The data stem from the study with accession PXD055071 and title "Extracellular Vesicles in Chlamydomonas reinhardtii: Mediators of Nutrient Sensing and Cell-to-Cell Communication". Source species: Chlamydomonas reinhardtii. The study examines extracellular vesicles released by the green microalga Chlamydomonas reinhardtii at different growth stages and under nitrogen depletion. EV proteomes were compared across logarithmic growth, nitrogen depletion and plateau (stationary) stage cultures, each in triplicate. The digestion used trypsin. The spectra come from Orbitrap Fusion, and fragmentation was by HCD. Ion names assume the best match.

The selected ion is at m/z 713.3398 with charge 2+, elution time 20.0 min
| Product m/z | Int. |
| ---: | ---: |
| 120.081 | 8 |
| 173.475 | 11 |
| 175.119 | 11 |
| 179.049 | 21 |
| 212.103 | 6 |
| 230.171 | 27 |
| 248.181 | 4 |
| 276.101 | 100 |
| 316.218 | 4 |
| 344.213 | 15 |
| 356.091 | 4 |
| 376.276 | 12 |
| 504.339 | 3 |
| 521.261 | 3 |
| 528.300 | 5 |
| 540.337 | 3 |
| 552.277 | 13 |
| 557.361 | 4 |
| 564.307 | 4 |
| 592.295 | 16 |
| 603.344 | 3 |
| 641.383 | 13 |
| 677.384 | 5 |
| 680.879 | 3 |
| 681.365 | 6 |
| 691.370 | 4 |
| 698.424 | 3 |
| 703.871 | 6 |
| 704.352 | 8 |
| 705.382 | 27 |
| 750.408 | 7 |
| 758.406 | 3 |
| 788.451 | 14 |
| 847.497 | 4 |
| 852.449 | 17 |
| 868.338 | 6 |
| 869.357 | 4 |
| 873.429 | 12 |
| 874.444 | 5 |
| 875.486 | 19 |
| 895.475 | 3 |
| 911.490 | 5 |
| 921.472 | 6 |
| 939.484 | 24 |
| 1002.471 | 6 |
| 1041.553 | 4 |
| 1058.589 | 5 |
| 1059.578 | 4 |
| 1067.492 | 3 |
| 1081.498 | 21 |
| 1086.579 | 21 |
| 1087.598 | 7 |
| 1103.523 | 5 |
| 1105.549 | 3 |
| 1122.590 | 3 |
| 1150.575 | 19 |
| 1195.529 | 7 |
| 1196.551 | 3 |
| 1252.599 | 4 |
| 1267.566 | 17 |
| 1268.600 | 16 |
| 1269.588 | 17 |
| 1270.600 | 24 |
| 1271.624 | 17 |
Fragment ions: {"y1": 179.049, "y2": 276.101, "b3": 521.261, "b4": 592.295, "b5": 705.382, "b6": 852.449, "b7": 939.484, "b9": 1150.575, "b4-CH4SO": 528.300, "b5-CH4SO": 641.383, "b6-CH4SO": 788.451, "b7-CH4SO": 875.486, "b7-H2O": 921.472, "b9-CH4SO": 1086.579, "a5": 677.384, "a7": 911.490, "a9": 1122.590, "immonium F": 120.081, "intact tag": 230.171}
Candidates, best first:
1. [+229.1629]-SM[+15.9949]GAIFSPNPC[+57.0215]	high
Modifications: a TMT 6/10/11-plex tag on the N-terminus, oxidation on M2 and carbamidomethylation on C11 | Elemental formula: C58[13C]4H97N14[15N]O19S2 | Cleavages seen: 7 of 10 | Precursor neutral mass: 1424.665 Da